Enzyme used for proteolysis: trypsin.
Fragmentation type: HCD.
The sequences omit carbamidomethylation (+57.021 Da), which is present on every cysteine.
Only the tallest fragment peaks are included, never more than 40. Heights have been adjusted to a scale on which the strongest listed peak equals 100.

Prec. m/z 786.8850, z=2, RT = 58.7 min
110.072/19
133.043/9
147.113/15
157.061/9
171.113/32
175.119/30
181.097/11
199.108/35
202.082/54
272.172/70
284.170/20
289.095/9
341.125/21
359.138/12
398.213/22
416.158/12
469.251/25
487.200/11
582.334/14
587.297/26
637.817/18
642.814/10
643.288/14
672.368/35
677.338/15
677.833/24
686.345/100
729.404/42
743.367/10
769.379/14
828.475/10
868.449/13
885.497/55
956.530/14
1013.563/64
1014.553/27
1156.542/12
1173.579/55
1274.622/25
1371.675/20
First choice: SNPTCGAGVFLANHK
Assignment confidence: 99%
Modified residues: only the fixed ones | Chemical formula: C67H105N21O21S | Monoisotopic mass: 1571.7515 Da | Precursor error: +2.5 ppm | Bonds covered: 14 of 14 | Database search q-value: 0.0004 | Observed mass: 1571.755 Da
Peak annotations: immonium H = 110.072 | immonium C(cam) = 133.043 | y1 = 147.113 | internal PT-CO = 171.113 | internal PT-H2O = 181.097 | internal PT = 199.108 | b2 = 202.082 | y2 = 284.170 | internal CGA = 289.095 | internal PTC-H2O = 341.125 | internal PTC = 359.138 | y3 = 398.213 | internal PTCG = 416.158 | y4 = 469.251 | internal PTCGA = 487.200 | y5 = 582.334 | y11^2 = 587.297 | y12^2 = 637.817 | y13-H2O^2 = 677.338 | y13-NH3^2 = 677.833 | y13^2 = 686.345 | y6 = 729.404 | y14^2 = 743.367 | y7 = 828.475 | y8 = 885.497 | y9 = 956.530 | y10 = 1013.563 | y11-NH3 = 1156.542 | y11 = 1173.579 | y12 = 1274.622 | y13 = 1371.675